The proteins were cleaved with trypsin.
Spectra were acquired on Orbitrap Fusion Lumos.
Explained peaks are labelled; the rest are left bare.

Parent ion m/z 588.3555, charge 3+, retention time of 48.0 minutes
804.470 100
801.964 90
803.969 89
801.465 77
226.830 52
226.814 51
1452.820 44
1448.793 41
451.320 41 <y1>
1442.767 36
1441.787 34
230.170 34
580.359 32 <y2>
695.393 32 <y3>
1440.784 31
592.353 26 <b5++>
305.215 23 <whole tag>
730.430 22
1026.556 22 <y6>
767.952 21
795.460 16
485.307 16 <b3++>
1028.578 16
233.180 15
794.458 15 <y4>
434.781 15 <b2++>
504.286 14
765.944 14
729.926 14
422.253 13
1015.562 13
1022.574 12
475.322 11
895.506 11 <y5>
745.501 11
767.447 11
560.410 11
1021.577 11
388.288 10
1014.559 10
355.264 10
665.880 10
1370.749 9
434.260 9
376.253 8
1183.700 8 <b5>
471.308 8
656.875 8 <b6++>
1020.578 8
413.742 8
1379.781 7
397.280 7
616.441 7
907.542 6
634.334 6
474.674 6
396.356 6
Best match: (tmtpro)-K(tmtpro)MTVDEK(tmtpro) (99%)
Elemental formula: C59[13C]21H138N12[15N]6O22S
Monoisotopic mass: 1762.0480 Da
Precursor error: -1.9 ppm
Matched intensity: 19%
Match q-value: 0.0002
Observed mass: 1762.045 Da
Residues whose order the peaks leave open: none